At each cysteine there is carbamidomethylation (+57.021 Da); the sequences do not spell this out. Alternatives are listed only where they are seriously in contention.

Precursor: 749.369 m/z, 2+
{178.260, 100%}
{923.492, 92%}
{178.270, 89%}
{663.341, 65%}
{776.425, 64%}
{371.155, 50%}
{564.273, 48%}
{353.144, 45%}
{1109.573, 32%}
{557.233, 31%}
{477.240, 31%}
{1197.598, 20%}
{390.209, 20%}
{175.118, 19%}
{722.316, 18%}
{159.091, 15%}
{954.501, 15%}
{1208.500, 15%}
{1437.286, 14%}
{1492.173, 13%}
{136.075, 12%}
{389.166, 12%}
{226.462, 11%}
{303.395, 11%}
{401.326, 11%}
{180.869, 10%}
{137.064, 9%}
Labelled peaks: 923.492 y_9, 663.341 y_7, 776.425 y_8, 371.155 b_4-H2O, 564.273 y_6, 1109.573 y_10, 557.233 b_5-H2O, 477.240 y_5, 390.209 y_4, 175.118 y_1, 722.316 b_6, 159.091 W immonium, 389.166 b_4
Sequences that fit: {"[Acetyl]-SATSWFLVSSSGAR": 0.99}
Elemental formula: C66H100N18O22; Calculated monoisotopic mass: 1496.7260 Da; Matched intensity: 57%; Cleavages seen: 8 of 13; Protein match: Centrosomal protein 170B (CEP170B, A0A096NK34); Protein positions: 2-15; Measured neutral mass: 1496.723 Da; Order taken from the database: S1-S4, S11-A13

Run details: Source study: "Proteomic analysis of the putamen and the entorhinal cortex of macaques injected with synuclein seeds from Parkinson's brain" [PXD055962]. Sample details: organism: Papio (baboon). Enzyme: trypsin. Instrument: Orbitrap Fusion Lumos, HCD.